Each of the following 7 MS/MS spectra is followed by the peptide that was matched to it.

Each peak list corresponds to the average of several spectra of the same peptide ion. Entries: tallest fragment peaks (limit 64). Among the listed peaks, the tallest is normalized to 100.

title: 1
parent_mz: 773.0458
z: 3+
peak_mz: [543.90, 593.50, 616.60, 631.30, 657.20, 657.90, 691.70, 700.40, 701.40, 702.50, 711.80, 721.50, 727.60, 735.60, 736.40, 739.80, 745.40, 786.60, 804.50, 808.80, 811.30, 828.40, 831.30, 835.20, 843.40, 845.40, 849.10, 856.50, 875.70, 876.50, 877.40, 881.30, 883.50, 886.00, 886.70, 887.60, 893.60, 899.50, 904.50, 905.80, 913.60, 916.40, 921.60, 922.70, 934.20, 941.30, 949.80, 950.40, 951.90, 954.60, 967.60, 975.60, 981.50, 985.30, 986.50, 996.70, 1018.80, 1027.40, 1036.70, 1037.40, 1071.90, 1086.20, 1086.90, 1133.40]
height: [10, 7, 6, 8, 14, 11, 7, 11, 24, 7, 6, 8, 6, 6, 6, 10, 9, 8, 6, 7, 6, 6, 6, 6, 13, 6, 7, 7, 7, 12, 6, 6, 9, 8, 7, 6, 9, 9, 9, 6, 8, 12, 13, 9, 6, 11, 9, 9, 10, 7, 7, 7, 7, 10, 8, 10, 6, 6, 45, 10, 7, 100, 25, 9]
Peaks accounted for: 543.90 is y9^2+; 593.50 is y10^2+ +V; 657.90 is y11^2+ +E; 996.70 is y17^2+; 700.40 is b6; 916.40 is b8 +SE; 1036.70 is b18^2+; 1086.20 is b19^2+ +V; 701.40 is y6 or y12^2+
Sequence: EPVM(ox)NLSESEVQEQLDNLVK
Match confidence: 90%
Formula: C97H161N25O38S | Bond coverage: 8 of 19 | Order not fixed by the main ion series: E1-V3, M4-L6, S7-E8, Q12-L18

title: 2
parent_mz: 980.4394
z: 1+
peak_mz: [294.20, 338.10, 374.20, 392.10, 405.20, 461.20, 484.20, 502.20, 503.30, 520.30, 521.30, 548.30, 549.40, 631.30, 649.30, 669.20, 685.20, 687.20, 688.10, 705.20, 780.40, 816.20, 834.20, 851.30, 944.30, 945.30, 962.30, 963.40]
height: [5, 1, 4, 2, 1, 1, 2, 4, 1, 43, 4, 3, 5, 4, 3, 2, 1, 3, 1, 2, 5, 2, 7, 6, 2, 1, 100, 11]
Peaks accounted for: 520.30 is y4; 649.30 is y5 +E; 780.40 is y6 +M; 669.20 is b6-18; 962.30 is precursor-18; 521.30 is y4 iso1
Sequence: EAMEPEFK
Match confidence: 99%
Formula: C43H65N9O15S | Bond coverage: 3 of 7 | Order not fixed by the main ion series: E1-A2, P5-K8

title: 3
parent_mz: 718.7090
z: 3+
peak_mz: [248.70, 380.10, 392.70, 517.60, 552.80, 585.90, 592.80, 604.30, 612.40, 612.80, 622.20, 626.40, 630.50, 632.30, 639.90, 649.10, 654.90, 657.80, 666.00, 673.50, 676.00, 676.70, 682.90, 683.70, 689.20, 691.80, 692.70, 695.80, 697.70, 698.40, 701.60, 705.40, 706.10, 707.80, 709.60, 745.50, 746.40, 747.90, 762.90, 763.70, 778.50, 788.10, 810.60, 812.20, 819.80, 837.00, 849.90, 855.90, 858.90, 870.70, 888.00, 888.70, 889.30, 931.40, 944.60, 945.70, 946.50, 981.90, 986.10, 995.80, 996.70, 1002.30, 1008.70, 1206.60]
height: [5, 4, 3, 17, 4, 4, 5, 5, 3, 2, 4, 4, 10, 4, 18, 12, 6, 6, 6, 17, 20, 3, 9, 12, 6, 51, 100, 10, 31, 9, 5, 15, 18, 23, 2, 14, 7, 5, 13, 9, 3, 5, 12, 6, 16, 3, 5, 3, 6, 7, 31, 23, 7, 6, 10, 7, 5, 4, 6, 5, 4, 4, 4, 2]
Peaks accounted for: 995.80 is y9; 762.90 is y14^2+; 888.00 is y16^2+ +HI; 944.60 is y17^2+ +I; 676.00 is y18^3+ +H; 630.50 is b5; 649.10 is b11^2+; 612.40 is b5-18; 639.90 is b11-18^2+; 517.60 is y5 or b4; 705.40 is b12^2+ or y13^2+; 745.50 is y7 or b6; 810.60 is b14-18^2+ or y15-18^2+; 819.80 is y15^2+ or b14^2+; 996.70 is y9 iso1
Sequence: EHIHIDGM(ox)PLHIIDTAGLR
Match confidence: 99%
Formula: C94H152N28O28S | Bond coverage: 6 of 18 | Order not fixed by the main ion series: H4-I5, D6-L10, I12-R19

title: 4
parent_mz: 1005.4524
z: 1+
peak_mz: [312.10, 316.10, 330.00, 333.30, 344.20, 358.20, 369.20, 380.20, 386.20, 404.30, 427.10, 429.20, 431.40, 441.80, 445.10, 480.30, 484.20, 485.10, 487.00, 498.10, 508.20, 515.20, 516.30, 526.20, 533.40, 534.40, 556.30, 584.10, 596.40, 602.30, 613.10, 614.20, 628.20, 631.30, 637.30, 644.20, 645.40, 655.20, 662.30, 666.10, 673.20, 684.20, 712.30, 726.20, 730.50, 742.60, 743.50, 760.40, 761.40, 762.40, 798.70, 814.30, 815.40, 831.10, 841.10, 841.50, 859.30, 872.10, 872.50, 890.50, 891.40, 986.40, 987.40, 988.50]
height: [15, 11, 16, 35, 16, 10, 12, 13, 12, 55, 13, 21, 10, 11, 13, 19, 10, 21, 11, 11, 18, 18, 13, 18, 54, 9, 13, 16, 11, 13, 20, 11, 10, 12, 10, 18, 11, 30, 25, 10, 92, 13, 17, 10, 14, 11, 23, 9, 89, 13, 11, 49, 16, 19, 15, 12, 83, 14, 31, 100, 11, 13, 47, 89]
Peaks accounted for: 333.30 is y2 +WK; 404.30 is y3 +A; 533.40 is y4 +E; 662.30 is y5 +E; 761.40 is y6 +V; 890.50 is y7 +E; 344.20 is b3 +DEV; 602.30 is b5 +EE; 673.20 is b6 +A; 859.30 is b7 +W; 386.20 is y3-18; 743.50 is y6-18; 872.50 is y7-18; 655.20 is b6-18; 841.50 is b7-18; 987.40 is precursor-18; 988.50 is precursor-17; 534.40 is y4 iso1; 762.40 is y6 iso1; 891.40 is y7 iso1
Sequence: DEVEEAWK
Match confidence: 99%
Formula: C44H64N10O17 | Bond coverage: 7 of 7 | Order not fixed by the main ion series: none

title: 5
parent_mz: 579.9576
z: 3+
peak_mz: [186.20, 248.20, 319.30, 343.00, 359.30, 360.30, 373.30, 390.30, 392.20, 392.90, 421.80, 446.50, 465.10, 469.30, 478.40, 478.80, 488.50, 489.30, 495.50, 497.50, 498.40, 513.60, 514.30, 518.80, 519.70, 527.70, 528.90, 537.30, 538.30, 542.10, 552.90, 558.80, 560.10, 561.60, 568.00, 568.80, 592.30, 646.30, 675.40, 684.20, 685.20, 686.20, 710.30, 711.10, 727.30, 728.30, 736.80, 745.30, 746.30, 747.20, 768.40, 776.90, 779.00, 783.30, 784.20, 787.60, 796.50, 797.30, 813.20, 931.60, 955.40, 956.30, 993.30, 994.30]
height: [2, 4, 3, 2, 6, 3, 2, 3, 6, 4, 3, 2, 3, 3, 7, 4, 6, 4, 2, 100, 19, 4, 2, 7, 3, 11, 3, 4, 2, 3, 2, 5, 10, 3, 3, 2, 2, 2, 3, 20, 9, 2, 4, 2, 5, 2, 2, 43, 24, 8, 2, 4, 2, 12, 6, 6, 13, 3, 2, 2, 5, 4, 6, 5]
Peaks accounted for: 248.20 is y2 +TK; 390.30 is y4 +AA; 684.20 is y6 +M(ox)M(ox); 783.30 is y7 +V; 497.50 is y9^2+ +PL; 776.90 is y14^2+; 745.30 is b7; 955.40 is b9 +PL; 527.70 is b10^2+ +V; 710.30 is b13^2+ +M(ox)M(ox)A; 796.50 is b15^2+ +AT; 727.30 is b7-18; 685.20 is y6 iso1; 746.30 is b7 iso1; 784.20 is y7 iso1; 956.30 is b9 iso1
Sequence: GKPM(ox)DTVPLVM(ox)M(ox)AATK
Match confidence: 99%
Formula: C73H128N18O24S3 | Bond coverage: 8 of 15 | Order not fixed by the main ion series: G1-K2, P3-V7, P8-L9

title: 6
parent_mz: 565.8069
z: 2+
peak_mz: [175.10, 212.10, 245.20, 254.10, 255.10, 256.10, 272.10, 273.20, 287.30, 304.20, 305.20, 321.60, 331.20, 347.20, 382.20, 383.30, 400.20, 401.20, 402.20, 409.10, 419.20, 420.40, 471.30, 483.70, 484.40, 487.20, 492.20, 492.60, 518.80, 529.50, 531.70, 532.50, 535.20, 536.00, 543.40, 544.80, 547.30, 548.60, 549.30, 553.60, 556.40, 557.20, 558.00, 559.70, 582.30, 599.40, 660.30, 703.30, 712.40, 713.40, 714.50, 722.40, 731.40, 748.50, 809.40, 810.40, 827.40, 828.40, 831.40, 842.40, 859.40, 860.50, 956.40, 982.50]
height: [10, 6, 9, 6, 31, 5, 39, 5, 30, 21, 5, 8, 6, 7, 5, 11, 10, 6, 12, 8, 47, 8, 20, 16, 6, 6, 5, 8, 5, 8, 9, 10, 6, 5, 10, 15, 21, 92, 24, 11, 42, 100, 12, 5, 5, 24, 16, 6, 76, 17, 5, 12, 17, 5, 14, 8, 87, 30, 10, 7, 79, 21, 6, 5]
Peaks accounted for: 175.10 is y1 +R; 272.10 is y2 +P; 400.20 is y3 +Q; 471.30 is y4 +A; 599.40 is y5 +Q; 712.40 is y6 +I; 827.40 is y7 +D; 492.20 is y8^2+ +R; 304.20 is b2 +FR; 419.20 is b3 +D; 660.30 is b5 +IQ; 731.40 is b6 +A; 859.40 is b7 +Q; 956.40 is b8 +P; 254.10 is y2-18; 255.10 is y2-17; 382.20 is y3-18; 582.30 is y5-17; 809.40 is y7-18; 402.20 is b3-17; 842.40 is b7-17; 831.40 is a7; 557.20 is precursor-18^2+; 420.40 is b3 iso1; 828.40 is y7 iso1; 860.50 is b7 iso1
Sequence: FRDIQAQPR
Match confidence: 99%
Formula: C49H79N17O14 | Bond coverage: 8 of 8 | Order not fixed by the main ion series: none

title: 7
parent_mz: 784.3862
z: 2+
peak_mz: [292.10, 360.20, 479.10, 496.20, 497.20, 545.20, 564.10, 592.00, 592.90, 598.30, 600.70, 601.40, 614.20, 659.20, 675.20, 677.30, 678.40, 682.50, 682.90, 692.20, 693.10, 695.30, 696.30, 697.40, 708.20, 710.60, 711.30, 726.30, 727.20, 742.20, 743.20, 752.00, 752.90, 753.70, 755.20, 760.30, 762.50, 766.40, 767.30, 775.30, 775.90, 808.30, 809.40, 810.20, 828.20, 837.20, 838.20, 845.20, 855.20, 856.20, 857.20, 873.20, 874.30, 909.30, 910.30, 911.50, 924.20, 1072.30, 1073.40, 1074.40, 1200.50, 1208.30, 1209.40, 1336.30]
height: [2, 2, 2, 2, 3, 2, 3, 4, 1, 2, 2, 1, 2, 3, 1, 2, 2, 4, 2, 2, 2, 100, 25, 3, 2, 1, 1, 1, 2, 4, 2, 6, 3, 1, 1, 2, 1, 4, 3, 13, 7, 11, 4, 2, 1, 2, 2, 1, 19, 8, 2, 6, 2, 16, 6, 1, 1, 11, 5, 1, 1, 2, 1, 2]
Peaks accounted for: 360.20 is y3 +QGR; 497.20 is y4 +H; 598.30 is y5 +T; 695.30 is y6 +P; 808.30 is y7 +I; 909.30 is y8 +T; 1072.30 is y9 +Y; 600.70 is y10^2+ +Q; 496.20 is b4; 659.20 is b5 +Y; 760.30 is b6 +T; 873.20 is b7 +I; 1208.30 is b10 +PTH; 677.30 is y6-18; 742.20 is b6-18; 855.20 is b7-18; 775.30 is precursor-18^2+; 696.30 is y6 iso1; 809.40 is y7 iso1; 874.30 is b7 iso1; 910.30 is y8 iso1; 1073.40 is y9 iso1; 1209.40 is b10 iso1
Sequence: FGYQYTIPTHQGR
Match confidence: 99%
Formula: C72H102N20O20 | Bond coverage: 8 of 12 | Order not fixed by the main ion series: F1-Y3, Q11-R13

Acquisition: Sample species: Escherichia coli. The technique used to fragment the peptides was CID. Fragment masses are of low resolution, good to about 0.5 m/z.